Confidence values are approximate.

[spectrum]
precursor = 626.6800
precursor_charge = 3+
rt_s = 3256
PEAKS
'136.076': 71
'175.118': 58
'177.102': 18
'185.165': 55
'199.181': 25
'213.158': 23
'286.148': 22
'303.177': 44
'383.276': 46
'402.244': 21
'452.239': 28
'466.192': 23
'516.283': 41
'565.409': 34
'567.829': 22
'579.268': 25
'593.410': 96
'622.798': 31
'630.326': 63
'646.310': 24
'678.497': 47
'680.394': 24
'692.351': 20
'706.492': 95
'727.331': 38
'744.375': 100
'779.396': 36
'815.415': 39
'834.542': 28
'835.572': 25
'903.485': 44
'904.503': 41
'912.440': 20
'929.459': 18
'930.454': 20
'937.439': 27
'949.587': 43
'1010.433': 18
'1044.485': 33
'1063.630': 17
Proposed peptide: LLRPILQDNANNNVQR
Estimated probability: 0.99
Runners-up: -
Modifications: none
Explained intensity: 60%
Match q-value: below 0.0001
Protein match: DNA polymerase epsilon catalytic subunit A (POL2, P21951)
Organism: Saccharomyces cerevisiae
Labelled peaks: 744.375 -> y6, 593.410 -> b5, 706.492 -> b6, 630.326 -> y5, 175.118 -> y1, 678.497 -> a6, 383.276 -> b3, 303.177 -> y2, 949.587 -> b8, 516.283 -> y4, 815.415 -> y7, 1044.485 -> y9, 834.542 -> b7, 199.181 -> a2, 567.829 -> b10 2+, 286.148 -> y2-NH3, 402.244 -> y3, 930.454 -> y8 iso1, 912.440 -> y8-NH3, 929.459 -> y8, 1063.630 -> b9

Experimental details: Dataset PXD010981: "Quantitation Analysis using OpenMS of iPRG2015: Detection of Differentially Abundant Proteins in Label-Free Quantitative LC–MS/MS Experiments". This sample is of Saccharomyces cerevisiae origin. Yeast tryptic digest (200 ng) spiked with six protein digests; reduced, iodoacetamide-alkylated, trypsin digested; 110 min C18 nanoLC gradient on Easy-nLC 1000; Q Exactive DDA top-10 HCD, profile mode. Experimental condition: strain: S288c (ATCC 204508); material: tryptic digest of whole cells with spiked-in protein digests; spike-in mixture: sample 1. For digestion, trypsin was used. Mass spectrometer: Q Exactive. Fragmentation method: HCD.